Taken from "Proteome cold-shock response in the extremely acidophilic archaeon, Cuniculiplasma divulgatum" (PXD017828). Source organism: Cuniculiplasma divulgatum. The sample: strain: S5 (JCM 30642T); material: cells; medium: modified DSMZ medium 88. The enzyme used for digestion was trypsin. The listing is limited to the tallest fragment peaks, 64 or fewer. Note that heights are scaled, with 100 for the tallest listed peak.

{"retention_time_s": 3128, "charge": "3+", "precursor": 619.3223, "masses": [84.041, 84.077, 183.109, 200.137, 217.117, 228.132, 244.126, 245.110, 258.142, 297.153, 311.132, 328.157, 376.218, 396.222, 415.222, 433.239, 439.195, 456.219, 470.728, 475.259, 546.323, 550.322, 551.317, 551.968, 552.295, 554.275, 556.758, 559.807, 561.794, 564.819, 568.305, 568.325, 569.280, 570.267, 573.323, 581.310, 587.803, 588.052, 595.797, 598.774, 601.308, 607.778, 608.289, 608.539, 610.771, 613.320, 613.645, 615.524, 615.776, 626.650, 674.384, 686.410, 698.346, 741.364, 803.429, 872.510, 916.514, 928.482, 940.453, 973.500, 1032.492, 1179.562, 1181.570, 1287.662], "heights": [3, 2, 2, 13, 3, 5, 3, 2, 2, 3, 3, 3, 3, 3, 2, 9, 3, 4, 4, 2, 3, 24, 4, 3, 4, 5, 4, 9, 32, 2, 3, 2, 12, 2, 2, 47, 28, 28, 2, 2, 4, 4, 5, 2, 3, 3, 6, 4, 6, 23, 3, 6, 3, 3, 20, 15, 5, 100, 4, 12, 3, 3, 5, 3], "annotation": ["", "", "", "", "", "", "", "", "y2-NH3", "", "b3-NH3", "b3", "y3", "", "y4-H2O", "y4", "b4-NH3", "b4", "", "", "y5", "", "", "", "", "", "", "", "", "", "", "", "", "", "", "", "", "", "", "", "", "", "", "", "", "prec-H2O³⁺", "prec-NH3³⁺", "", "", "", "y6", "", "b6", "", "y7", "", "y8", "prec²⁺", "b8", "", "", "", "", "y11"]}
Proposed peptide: QAQQIENQIEQIGTQK
Confidence in the match: high
Molecular formula: C77H130N24O29
Calculated mass: 1854.9436 Da
Share of listed intensity explained: 33%
Bonds covered: 10 of 15
Organism: Cuniculiplasma divulgatum
Measured neutral mass: 1854.945 Da